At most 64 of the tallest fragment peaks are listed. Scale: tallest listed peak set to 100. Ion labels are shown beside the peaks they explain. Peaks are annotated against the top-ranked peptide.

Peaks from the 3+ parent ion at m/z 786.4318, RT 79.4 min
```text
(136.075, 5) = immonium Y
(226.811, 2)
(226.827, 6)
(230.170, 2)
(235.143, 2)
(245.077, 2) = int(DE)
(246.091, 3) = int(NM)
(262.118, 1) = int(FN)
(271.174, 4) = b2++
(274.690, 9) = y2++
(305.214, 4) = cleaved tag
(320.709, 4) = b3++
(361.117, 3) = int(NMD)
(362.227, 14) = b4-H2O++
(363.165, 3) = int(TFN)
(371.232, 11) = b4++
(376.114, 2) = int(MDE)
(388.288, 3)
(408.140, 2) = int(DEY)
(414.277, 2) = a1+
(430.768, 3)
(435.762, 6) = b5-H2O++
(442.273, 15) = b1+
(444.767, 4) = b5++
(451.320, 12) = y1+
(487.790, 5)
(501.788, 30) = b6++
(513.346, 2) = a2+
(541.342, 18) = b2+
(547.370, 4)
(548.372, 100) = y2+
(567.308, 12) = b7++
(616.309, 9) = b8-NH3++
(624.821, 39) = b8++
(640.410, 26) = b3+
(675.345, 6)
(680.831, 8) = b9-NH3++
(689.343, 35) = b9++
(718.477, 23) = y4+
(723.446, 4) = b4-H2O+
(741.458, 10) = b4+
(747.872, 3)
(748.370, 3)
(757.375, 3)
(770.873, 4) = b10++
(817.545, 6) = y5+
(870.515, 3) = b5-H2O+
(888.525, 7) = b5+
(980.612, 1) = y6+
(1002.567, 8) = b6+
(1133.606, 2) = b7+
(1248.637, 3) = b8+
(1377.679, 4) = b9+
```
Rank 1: [TMTpro]-HVVTFNMDEYVGLPK[TMTpro]
How sure: confident, 99%
Mods: a TMTpro tag on the N-terminus and a TMTpro tag on K15; Elemental formula: C96[13C]14H171N21[15N]4O29S; Monoisotopic mass: 2356.2746 Da; Precursor error: -0.5 ppm; Explained intensity: 92%; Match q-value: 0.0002; Residues whose order the peaks leave open: G12-L13

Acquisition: Proteins were subjected to digestion with trypsin. Spectra were acquired on Orbitrap Fusion Lumos.